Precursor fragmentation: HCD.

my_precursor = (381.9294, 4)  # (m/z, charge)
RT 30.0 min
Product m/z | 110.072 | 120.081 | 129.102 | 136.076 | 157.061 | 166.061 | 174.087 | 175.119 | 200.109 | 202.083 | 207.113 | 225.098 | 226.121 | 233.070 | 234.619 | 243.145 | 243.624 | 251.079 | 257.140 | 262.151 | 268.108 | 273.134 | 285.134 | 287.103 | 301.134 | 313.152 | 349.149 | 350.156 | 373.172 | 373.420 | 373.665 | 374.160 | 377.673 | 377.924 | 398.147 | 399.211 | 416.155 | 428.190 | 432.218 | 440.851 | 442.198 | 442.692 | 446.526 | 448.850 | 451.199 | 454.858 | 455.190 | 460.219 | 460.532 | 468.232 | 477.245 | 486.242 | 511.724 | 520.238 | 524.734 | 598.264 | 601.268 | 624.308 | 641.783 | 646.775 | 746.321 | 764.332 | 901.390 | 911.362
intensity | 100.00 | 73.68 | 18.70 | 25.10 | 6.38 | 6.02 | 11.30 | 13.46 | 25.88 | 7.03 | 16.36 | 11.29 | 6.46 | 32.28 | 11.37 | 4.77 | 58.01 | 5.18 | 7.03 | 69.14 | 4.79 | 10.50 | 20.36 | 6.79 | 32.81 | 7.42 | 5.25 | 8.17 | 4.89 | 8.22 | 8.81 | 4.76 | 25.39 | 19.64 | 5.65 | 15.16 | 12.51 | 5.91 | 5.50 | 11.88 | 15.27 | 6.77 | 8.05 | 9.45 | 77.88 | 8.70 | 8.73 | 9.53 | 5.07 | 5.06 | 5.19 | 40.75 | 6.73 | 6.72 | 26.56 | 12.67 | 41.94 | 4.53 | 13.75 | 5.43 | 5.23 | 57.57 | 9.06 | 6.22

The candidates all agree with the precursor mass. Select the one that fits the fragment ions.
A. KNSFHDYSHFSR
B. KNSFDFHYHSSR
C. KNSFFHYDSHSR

C.

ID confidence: 0.99
Peak identities:
imm. H 110.07
y7(2+) 451.20
imm. F 120.08
y2 262.15
y4(2+) 243.62
y6 764.33
y5 601.27
y4 486.24
y8(2+) 524.73
y3(2+) 200.11
parent-17(4+) 377.67
imm. Y 136.08
FH internal 285.13
parent-17(4+) isotope 377.92
y7-18(2+) 442.20
y3 399.21
y10(2+) 641.78
y1 175.12
y9(2+) 598.26
HYD internal 416.16
y4-18(2+) 234.62
NS-28 internal 174.09
SH internal 225.10
b4-17 460.22
y7 901.39
y6-18(2+) 373.67
y8(3+) 350.16
b3-17 313.15
NS internal 202.08
FH-28 internal 257.14
b8-17(2+) 511.72
b8(2+) 520.24
b2-17 226.12
y10(3+) 428.19
NSF internal 349.15
y6-18 746.32
b4 477.25
y4-18 468.23
b2 243.15
y6-17(2+) 374.16
b5 624.31